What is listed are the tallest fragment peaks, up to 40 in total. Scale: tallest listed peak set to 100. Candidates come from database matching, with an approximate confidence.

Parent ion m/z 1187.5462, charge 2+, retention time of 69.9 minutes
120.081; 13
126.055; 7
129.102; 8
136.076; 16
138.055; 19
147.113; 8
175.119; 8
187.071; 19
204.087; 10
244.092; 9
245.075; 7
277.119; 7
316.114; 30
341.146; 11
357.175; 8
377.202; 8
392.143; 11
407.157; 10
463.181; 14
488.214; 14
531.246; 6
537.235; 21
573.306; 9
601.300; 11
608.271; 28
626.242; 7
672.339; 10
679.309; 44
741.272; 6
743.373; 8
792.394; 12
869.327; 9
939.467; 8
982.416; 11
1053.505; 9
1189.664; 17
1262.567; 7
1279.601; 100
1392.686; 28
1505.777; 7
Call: ADEFYDQLLPENFIAAC(cam)TEK - high
Mods: carbamidomethylation on C17
Precursor error: -2.4 ppm
Explained intensity: 86%
Cleavages seen: 16 of 19
From protein: S-formylglutathione hydrolase (ESD, A0A5F9CIR3)
Fragment annotation: 147.11 [y1]; 377.20 [y3]; 537.24 [y4]; 608.27 [y5]; 679.31 [y6]; 792.39 [y7]; 939.47 [y8]; 1053.51 [y9]; 1279.60 [y11]; 1392.69 [y12]; 1505.78 [y13]; 187.07 [b2]; 316.11 [b3]; 463.18 [b4]; 626.24 [b5]; 741.27 [b6]; 869.33 [b7]; 982.42 [b8]; 129.10 [y1-18]; 1262.57 [y11-17]; 244.09 [int DQ]; 245.08 [int DE]; 277.12 [int EF]; 341.15 [int PEN]; 357.18 [int DQL]; 392.14 [int DEF]; 407.16 [int YDQ]; 488.21 [int PENF]; 601.30 [int PENFI]; 672.34 [int PENFIA]; 120.08 [F immonium]; 136.08 [Y immonium]

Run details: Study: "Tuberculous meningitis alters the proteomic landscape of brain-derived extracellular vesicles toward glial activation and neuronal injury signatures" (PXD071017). Taxon: Oryctolagus cuniculus. Sample conditions: material: brain-derived extracellular vesicles. Proteolysis was carried out with trypsin. Instrument of acquisition: Orbitrap Exploris 240.